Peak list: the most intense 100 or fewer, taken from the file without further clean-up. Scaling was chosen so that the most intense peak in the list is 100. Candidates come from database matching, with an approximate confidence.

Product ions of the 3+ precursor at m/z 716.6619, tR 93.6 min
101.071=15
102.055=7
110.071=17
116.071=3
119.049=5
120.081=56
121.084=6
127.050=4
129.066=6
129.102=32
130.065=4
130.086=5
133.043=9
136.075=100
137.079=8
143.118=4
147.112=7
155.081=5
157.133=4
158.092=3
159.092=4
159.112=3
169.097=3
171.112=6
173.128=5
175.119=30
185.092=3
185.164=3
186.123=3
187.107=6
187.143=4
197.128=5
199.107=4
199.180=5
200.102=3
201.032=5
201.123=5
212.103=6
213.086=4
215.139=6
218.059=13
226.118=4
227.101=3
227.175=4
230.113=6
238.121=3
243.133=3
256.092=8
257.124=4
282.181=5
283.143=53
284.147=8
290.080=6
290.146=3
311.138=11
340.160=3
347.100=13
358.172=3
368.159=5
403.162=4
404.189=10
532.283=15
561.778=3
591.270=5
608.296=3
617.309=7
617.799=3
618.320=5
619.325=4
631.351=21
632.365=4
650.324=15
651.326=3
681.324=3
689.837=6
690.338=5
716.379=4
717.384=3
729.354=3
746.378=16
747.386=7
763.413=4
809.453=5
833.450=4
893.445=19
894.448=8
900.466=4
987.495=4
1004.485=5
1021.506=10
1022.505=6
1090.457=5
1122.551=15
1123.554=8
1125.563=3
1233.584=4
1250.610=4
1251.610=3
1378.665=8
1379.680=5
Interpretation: YFGC[Carbamidomethyl]ELGAQTQFDVKNDR
How sure: 90%
Mass error: -4.8 ppm; Share of listed intensity explained: 69%; Cleavages seen: 13 of 17; Protein match: Eukaryotic translation initiation factor 5 (EIF5, P55010); Location: 56-73; Organism: Homo sapiens; Observed mass: 2146.964 Da
Assignments: 136.08 (immonium Y), 120.08 (immonium F), 283.14 (a(2)), 175.12 (y(1)), 631.35 (y(5)), 893.45 (y(7)), 746.38 (y(6)), 101.07 (immonium Q), 532.28 (y(4)), 1122.55 (y(9)), 218.06 (internal GC[Carbamidomethyl]), 347.10 (internal GC[Carbamidomethyl]E), 311.14 (b(2)), 1021.51 (y(8)), 404.19 (y(3)), 133.04 (immonium C(cam)), 1123.55 (y(9) isotope), 894.45 (y(7) isotope), 284.15 (a(2) isotope), 137.08 (immonium Y isotope), 1378.67 (y(12)), 102.06 (immonium E), 747.39 (y(6) isotope), 290.08 (internal C[Carbamidomethyl]E), 215.14 (internal EL-CO), 212.10 (internal QT-H2O), 171.11 (internal LG), 230.11 (internal QT), 121.08 (immonium F isotope), 129.07 (internal GA), 1022.51 (y(8) isotope), 689.84 (y(12) 2+), 1379.68 (y(12) isotope), 690.34 (y(12) 2+ isotope), 368.16 (b(3)), 1004.49 (y(8)-NH3), 143.12 (internal LG-CO), 403.16 (internal C[Carbamidomethyl]EL), 257.12 (internal GAQ), 1250.61 (y(10)), 1233.58 (y(10)-NH3), 200.10 (internal AQ), 158.09 (y(1)-NH3), 290.15 (y(2)), 358.17 (internal QTQ), 729.35 (y(6)-NH3), 1251.61 (y(10) isotope), 561.78 (y(9) 2+), 243.13 (internal EL), 681.32 (y(12)-NH3 2+), 340.16 (internal QTQ-H2O)

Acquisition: The material is from Homo sapiens. enzyme=trypsin. Precursors were fragmented using HCD.